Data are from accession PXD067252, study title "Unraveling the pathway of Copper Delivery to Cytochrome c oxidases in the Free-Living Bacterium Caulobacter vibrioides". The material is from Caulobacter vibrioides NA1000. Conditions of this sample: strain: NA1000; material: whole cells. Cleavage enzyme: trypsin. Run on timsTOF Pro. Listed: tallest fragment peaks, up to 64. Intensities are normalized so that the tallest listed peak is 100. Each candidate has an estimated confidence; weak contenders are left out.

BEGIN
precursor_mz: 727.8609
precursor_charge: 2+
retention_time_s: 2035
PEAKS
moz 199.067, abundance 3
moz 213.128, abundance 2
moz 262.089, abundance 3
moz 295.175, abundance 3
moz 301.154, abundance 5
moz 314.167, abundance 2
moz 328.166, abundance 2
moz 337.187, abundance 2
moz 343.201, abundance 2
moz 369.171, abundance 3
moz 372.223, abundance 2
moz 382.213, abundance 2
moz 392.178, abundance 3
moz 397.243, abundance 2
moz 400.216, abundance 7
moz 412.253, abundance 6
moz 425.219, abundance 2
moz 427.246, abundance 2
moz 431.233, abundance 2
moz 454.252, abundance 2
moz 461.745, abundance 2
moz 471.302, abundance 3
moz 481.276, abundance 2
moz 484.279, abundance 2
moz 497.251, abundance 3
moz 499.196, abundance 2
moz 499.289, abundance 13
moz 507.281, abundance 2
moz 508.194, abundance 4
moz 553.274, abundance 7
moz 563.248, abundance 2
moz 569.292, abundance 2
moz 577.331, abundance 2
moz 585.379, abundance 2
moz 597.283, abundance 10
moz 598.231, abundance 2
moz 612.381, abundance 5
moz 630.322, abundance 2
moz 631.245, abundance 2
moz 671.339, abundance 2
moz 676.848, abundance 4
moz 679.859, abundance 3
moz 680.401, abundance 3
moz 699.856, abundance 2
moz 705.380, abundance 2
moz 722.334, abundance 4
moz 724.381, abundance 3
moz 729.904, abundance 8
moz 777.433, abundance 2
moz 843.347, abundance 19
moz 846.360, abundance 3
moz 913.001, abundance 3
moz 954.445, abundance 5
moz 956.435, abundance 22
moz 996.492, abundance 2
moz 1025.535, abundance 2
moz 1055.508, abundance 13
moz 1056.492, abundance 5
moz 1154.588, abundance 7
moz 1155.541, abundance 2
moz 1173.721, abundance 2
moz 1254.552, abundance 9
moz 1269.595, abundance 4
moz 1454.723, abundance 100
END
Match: GKDVVIDMVC(cam)YR
Confidence: confident
Modifications: carbamidomethylation on C10; Formula: C62H103N17O19S2; Theoretical neutral mass: 1453.7058 Da; Precursor error: +1.0 ppm; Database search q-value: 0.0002; Protein: 2-oxoglutarate dehydrogenase E1 component (sucA, A0A0H3C4B5); Protein positions: 484-495; Taxon: Caulobacter vibrioides; Precursor neutral mass: 1453.707 Da; Specificity: one end was not made by the enzyme; Order not fixed by the main ion series: G1-K2, D7-M8, V9-R12
Matched peaks:
1454.723  p
956.435  y7
843.347  y6
499.289  b5
1055.508  y8
597.283  y4
1154.588  y9
400.216  b4
612.381  b6
301.154  b3
1269.595  y10
382.213  b4-H2O
481.276  b5-H2O
343.201  internal-KDV
372.223  a4